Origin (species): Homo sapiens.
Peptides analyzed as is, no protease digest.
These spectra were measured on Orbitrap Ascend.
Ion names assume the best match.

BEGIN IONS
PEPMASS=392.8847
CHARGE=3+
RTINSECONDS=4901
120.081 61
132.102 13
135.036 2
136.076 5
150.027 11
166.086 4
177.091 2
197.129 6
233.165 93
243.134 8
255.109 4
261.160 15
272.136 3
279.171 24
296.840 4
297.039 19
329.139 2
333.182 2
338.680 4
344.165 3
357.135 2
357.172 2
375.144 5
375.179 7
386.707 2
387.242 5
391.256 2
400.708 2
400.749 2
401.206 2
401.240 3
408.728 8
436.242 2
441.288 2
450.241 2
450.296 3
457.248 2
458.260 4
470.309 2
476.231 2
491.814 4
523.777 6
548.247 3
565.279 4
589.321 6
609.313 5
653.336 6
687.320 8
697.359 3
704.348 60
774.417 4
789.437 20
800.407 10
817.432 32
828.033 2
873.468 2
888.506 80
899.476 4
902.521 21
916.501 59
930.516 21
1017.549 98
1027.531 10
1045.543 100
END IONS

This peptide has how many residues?
The peptide is 9 residues long.

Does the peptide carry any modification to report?
Modifications to report: none.

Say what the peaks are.
F immonium: 120.081
y1: 132.102
y2-H2O: 243.134
b2-NH3: 255.109
b2: 272.136
b5-NH3(2+): 344.165
b6-NH3(2+): 400.708
b7-NH3(2+): 450.241
b4: 548.247
internal-RFER: 589.321
b5-NH3: 687.320
b5: 704.348
a6: 789.437
b6-NH3: 800.407
b6: 817.432
a7: 888.506
b7-NH3: 899.476
b7: 916.501
a8: 1017.549
b8-H2O: 1027.531
b8: 1045.543

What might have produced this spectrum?
DRFERLVEL
Match confidence: very strong
Competing matches: none

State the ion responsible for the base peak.
Identity of m/z 1045.543: b8 - the first 8 residues (DRFERLVE), charge 1+.

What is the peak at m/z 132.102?
For m/z 132.102, the assignment is y1: the last residue (L), charge 1+.

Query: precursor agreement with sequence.
Computed m/z 392.8839, giving +2.0 ppm error.